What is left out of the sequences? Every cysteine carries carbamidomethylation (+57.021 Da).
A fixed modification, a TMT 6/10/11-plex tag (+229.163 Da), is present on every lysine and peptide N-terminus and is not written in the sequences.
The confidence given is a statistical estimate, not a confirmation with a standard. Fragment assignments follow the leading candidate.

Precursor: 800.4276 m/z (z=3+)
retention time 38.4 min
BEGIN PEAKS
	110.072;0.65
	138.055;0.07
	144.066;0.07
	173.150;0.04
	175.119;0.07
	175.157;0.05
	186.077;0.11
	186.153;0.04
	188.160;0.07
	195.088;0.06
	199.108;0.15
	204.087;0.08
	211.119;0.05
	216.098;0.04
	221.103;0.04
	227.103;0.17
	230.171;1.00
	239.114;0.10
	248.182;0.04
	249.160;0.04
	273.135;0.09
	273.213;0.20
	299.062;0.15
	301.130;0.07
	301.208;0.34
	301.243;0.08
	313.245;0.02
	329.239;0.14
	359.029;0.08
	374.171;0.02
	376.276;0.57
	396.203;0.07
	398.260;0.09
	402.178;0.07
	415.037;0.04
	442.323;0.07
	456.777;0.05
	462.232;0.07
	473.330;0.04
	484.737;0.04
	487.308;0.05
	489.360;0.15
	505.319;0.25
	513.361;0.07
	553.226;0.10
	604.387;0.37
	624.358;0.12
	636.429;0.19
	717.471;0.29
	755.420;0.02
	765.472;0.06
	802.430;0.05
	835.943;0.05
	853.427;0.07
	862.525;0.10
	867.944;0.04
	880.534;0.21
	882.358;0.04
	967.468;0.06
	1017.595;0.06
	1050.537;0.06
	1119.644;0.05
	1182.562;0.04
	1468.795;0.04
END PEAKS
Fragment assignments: [(376.28, "y1"), (505.32, "y2"), (604.39, "y3"), (717.47, "y4"), (880.53, "y5"), (1017.60, "y6"), (301.21, "b1"), (398.26, "b2"), (624.36, "b4"), (853.43, "b6"), (967.47, "b8"), (1182.56, "b10"), (487.31, "y2-H2O"), (862.53, "y5-H2O"), (273.21, "a1"), (199.11, "PE-CO internal"), (211.12, "TH-CO internal"), (216.10, "SQ internal"), (221.10, "TH-H2O internal"), (227.10, "PE internal"), (239.11, "TH internal"), (273.14, "HY-CO internal"), (301.13, "HY internal"), (402.18, "THY internal"), (553.23, "PPEND internal"), (110.07, "imm H"), (230.17, "tag ion")]
Best hit: APPENDGGSQVTHYIVEK
Probability correct: 99%
Chemical formula: C100[13C]8H169N25[15N]2O34; Calculated mass: 2398.2534 Da; Precursor error: +3.1 ppm; Matched intensity: 69%; Cleavages seen: 12 of 17; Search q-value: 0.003; Termini: one end was not made by the enzyme

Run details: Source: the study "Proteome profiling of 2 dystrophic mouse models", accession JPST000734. The sample was obtained from Mus musculus. Recorded for this sample: strain: C57BL/6 background; material: tibialis anterior muscle; health: mixed: healthy and Duchenne muscular dystrophy models; time: 16 weeks of age; multiplexed genotypes: wild type, mdx, mdx52 (3 mice each); fraction: IEF fraction 63. The digestion used trypsin. Instrument = Q Exactive; fragmentation = HCD.